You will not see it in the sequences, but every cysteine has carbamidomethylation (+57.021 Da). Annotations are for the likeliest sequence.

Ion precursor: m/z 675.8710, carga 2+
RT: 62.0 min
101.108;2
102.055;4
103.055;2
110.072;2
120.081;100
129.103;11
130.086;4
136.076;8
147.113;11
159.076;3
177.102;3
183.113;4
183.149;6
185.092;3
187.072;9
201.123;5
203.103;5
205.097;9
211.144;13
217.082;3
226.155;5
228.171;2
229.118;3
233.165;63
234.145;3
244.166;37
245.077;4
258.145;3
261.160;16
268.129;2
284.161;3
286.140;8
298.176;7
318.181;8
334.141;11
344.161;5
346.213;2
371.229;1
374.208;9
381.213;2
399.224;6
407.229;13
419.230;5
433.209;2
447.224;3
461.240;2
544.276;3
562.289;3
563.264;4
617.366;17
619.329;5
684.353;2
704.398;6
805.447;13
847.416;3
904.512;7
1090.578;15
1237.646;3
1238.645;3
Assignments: 120.081 is imm F, 233.165 is a2, 244.166 is y2, 617.366 is y5, 261.160 is b2, 1090.578 is y10, 407.229 is y3, 211.144 is int. PL, 805.447 is y7, 147.113 is y1, 334.141 is int. FGE, 129.103 is y1-H2O, 205.097 is int. FG, 187.072 is int. GE, 374.208 is int. PLY, 136.076 is imm Y, 318.181 is b3, 286.140 is int. GEV, 298.176 is int. SPL, 904.512 is y8, 704.398 is y6, 399.224 is int. TSPL, 183.149 is int. PL-CO, 619.329 is y11^2+, 226.155 is y2-H2O, 201.123 is int. VT, 419.230 is a4, 102.055 is imm E, 130.086 is y1-NH3, 183.113 is int. VT-H2O, 447.224 is b4, 185.092 is int. SP, 1238.645 is y11 iso1, 177.102 is int. FG-CO, 1237.646 is y11, 159.076 is int. GE-CO, 229.118 is int. EV, 268.129 is int. GEV-H2O, 101.108 is imm K, 461.240 is int. SPLY, 433.209 is int. FGEV
Hits:
- LFGEVTSPLYPK (confidence 99%)
Elemental formula: C65H99N13O18 | Monoisotopic mass: 1349.7231 Da | Bonds covered: 10 of 11

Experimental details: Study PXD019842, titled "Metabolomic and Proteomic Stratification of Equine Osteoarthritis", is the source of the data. The sample analysed here came from Equus caballus. Recorded for this sample: material: synovial fluid; extract: ProteoMiner depleted. Enzyme used for proteolysis: trypsin. The peptides were measured on Q Exactive.